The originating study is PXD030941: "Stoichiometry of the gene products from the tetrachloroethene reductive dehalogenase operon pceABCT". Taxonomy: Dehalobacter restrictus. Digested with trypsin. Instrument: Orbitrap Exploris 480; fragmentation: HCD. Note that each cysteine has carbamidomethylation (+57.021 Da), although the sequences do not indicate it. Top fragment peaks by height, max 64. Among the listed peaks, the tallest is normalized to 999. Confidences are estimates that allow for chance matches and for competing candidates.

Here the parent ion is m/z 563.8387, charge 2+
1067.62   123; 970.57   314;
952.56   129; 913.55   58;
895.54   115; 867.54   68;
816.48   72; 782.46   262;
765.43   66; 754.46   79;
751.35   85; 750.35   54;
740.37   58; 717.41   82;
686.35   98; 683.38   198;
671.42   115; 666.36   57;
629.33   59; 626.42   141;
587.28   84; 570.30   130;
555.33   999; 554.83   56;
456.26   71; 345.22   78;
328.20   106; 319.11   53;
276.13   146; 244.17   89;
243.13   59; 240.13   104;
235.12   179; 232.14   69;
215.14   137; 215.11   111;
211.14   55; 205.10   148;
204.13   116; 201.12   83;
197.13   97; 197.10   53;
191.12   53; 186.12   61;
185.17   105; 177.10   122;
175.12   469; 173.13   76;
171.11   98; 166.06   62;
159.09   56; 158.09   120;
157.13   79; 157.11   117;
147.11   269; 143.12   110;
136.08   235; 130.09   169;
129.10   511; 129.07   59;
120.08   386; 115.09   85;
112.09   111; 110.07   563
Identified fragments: y(1) +R at 175.12; y(2) +G at 232.14; y(3) +I at 345.22; y(6) +NLV at 671.42; y(8) +LE at 913.55; y(9) +G at 970.57; b(4) at 456.26; b(5) +N at 570.30; b(6) +L at 683.38; b(7) +V at 782.46; b(8) +I at 895.54; b(9) +G at 952.56; y(1)-H2O at 157.11; y(1)-NH3 at 158.09; y(2)-NH3 at 215.11; y(3)-NH3 at 328.20; b(2)-NH3 at 197.10; b(6)-NH3 at 666.36; b(7)-NH3 at 765.43; a(7) at 754.46; a(8) at 867.54; prec-H2O^2+ at 554.83; prec-NH3^2+ at 555.33; imm(R-NH3) at 112.09
Peptide matches:
1. RGLENLVIGR: 0.99
Mods: none
Theoretical neutral mass: 1125.6618 Da
Share of listed intensity explained: 43%
Source protein: Nickel-dependent hydrogenase large subunit (GQ588_03000, A0A857DEJ3)
Location: 40-49
Measured neutral mass: 1125.663 Da